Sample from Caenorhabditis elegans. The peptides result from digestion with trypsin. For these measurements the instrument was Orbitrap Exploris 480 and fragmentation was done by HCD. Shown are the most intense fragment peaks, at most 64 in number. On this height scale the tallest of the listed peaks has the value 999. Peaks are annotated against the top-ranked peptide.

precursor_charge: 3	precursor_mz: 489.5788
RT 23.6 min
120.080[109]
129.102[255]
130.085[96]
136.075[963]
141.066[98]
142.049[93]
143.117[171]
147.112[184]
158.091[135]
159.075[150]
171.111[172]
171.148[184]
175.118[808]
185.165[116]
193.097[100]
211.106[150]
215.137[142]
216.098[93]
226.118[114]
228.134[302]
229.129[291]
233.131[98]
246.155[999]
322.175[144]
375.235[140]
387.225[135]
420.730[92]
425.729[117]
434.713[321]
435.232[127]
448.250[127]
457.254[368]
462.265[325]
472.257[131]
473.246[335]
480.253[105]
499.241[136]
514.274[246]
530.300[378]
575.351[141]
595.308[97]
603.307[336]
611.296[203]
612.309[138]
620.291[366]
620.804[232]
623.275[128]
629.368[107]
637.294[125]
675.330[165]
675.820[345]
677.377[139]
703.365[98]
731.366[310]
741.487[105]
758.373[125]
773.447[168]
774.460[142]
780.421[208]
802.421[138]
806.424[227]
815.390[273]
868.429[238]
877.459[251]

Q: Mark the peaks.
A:
| m/z | ion |
|---|---|
| 175.12 | y1 |
| 246.16 | y2 |
| 603.31 | y5 |
| 731.37 | y6 |
| 868.43 | y7 |
| 434.71 | y7++ |
| 499.24 | y8++ |
| 620.29 | y10++ |
| 228.13 | b2 |
| 611.30 | b10++ |
| 158.09 | y1-NH3 |
| 229.13 | y2-NH3 |
| 675.33 | y11-H2O++ |
| 675.82 | y11-NH3++ |
| 211.11 | b2-NH3 |
| 480.25 | b8-H2O++ |

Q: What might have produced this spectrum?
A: VQELEHQLEDAR
Confidence in the match: 0.99

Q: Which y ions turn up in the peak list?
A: y1, y2, y5, y6, y7, y8 and y10.

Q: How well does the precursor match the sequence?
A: The mass error is -1.1 ppm, as the calculated m/z is 489.5793.

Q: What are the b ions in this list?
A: b2 and b10.